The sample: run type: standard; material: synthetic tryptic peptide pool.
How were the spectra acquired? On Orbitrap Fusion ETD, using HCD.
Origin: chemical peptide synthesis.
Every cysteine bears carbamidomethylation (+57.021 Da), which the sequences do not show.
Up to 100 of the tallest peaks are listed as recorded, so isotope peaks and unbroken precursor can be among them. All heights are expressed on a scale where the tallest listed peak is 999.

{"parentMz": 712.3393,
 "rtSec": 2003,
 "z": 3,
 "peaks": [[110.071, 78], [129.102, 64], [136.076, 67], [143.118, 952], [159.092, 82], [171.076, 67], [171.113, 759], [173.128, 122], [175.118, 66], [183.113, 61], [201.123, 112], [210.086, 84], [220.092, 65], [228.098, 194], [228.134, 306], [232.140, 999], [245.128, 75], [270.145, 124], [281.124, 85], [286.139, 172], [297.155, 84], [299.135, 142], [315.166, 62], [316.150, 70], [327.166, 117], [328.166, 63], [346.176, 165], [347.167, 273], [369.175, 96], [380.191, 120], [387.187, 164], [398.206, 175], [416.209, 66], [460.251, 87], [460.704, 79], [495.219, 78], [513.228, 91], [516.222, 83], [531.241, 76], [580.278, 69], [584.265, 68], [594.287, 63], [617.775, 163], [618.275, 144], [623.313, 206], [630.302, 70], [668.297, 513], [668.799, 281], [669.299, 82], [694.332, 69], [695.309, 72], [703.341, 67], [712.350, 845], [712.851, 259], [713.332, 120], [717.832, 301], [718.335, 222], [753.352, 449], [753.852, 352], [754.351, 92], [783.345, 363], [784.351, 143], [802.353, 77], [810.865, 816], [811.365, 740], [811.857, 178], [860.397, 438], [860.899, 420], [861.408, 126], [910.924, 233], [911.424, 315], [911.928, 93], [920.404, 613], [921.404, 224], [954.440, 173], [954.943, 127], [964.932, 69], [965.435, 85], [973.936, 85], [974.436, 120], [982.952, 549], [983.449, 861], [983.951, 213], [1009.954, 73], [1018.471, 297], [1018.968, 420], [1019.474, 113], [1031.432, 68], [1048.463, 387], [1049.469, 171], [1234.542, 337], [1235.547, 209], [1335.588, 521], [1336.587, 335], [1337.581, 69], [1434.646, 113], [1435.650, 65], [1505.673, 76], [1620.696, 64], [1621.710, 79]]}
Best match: VAGSTVDAVTWQHCYIDGR
Chance of being right: 99%
Mods: only the fixed ones | Elemental formula: C92H139N27O30S | Calculated mass: 2133.9902 Da | Bond coverage: 18 of 18 | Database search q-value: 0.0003 | Order not shown by the fragments: none
Fragment annotation: 232.140 y2; 143.118 a2; 983.449 y17++ 13C; 810.865 y13++; 171.113 b2; 811.365 y13++ 13C; 920.404 y7; 982.952 y17++; 1335.588 y10; 668.297 y10++; 753.352 y12++; 860.397 y14++; 1018.968 y18++ 13C; 860.899 y14++ 13C; 1048.463 y8; 783.345 y6; 753.852 y12++ 13C; 1234.542 y9; 1336.587 y10 13C; 911.424 y15++ 13C; 228.134 b3; 717.832 y11++; 1018.471 y18++; 668.799 y10++ 13C; 347.167 y3; 910.924 y15++; 921.404 y7 13C; 718.335 y11++ 13C; 983.951 y17++ 13C2; 1235.547 y9 13C; 623.313 y5; 811.857 y13++ 13C2; 398.206 b5-H2O; 954.440 y16++; 286.139 internal VDA; 1049.469 y8 13C; 387.187 internal TVDA; 617.775 y9++; 618.275 y9++ 13C; 784.351 y6 13C; 954.943 y16++ 13C; 861.408 y14++ 13C2; 173.128 internal TV-CO; 974.436 y17-NH3++; 1434.646 y11; 1019.474 y18++ 13C2; 201.123 internal TV; 911.928 y15++ 13C2; 754.351 y12++ 13C2; 460.251 y4; 973.936 y17-H2O++; 297.155 b4-H2O; 516.222 y8-NH3++; 669.299 y10++ 13C2; 159.092 imm. W; 460.704 y7++; 110.071 imm. H; 802.353 y13-NH3++; 1009.954 y18-NH3++; 316.150 internal TVD; 630.302 b7; 1337.581 y10 13C2; 1031.432 y8-NH3; 136.076 imm. Y; 416.209 b5; 175.118 y1; 1435.650 y11 13C; 315.166 b4; 183.113 internal TV-H2O